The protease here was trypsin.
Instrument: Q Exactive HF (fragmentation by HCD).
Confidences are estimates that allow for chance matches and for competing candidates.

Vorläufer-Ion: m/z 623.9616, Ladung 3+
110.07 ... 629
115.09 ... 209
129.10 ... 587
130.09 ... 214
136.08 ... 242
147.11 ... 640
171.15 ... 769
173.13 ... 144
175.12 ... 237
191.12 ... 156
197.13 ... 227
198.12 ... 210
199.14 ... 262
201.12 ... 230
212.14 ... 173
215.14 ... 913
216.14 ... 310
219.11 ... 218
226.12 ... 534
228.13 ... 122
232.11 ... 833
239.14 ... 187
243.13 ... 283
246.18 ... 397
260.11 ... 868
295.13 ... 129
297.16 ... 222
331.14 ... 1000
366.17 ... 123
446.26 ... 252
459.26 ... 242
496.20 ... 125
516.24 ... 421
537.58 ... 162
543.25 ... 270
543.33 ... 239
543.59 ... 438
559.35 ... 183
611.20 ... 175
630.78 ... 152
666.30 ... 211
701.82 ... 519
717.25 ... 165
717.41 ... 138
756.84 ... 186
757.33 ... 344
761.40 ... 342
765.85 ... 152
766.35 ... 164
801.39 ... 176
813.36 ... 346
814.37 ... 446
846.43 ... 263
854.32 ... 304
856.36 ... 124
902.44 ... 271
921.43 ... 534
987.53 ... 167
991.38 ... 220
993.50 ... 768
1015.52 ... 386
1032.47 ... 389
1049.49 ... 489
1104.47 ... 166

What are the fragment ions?
147.11,y1+
854.32,y6+
991.38,y7+
496.20,y7++
1104.47,y8+
630.78,y10++
666.30,y11++
701.82,y12++
765.85,y13++
814.37,y14++
543.25,y14+++
243.13,b2+
129.10,y1-H2O+
130.09,y1-NH3+
756.84,y13-H2O++
757.33,y13-NH3++
215.14,a2+
228.13,internal AGV
297.16,internal PQA
110.07,imm H
136.08,imm Y
543.59,y14+++ isotope
766.35,y13++ isotope

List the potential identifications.
ELPQAAGVLHHC[Carbamidomethyl]C[Carbamidomethyl]SYK [0.99]
Likely co-fragmented peptide: VVQC[Carbamidomethyl]SDLGLEK [z=2] - b2+ 199.14, y4+ 446.26, y5+ 559.35, y7+ 761.40, y8+ 921.43, y9+ 1049.49